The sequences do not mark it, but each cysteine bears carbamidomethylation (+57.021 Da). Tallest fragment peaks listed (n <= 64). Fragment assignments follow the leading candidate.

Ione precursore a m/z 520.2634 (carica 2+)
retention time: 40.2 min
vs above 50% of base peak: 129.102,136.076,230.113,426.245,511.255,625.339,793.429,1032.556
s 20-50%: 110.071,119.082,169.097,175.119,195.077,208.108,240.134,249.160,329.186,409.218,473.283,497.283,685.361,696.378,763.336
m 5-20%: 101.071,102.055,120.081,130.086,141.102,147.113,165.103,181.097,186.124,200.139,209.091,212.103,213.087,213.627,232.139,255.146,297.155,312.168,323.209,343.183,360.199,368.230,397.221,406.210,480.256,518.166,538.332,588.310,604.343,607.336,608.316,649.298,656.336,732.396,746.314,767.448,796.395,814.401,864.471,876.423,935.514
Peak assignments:
511.255 → parent-18(2+)
685.361 → y6
473.283 → y4
208.108 → b2-18
175.119 → y1
101.071 → a1
814.401 → y7
360.199 → y3
209.091 → b2-17
343.183 → y6(2+)
102.055 → immonium E
232.139 → y2
588.310 → y5
796.395 → y7-18
Assignment: QPEPDIQGR (confidence 99%)
Modifications: none
Calculated mass: 1038.5094 Da
Matched intensity: 19%
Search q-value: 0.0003
Source protein: VWFA domain-containing protein (DPMN_113953, A0A9D4KIE8)
Position in protein: 658-666
Precursor neutral mass: 1038.512 Da
Residues the ladder does not order: Q1-P2

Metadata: Sample source (organism): Dreissena rostriformis bugensis. Quagga mussels (Dreissena bugensis) were exposed for nine days to microplastic particles of polyamide, polyethylene terephthalate, polystyrene or polylactic acid, or to ground mussel shell as a natural particle control. Behaviour, antioxidant enzyme activity and the digestive gland proteome were compared between exposure groups. The sample: material: digestive gland. The proteins underwent trypsin digestion. MS used: Q Exactive HF-X.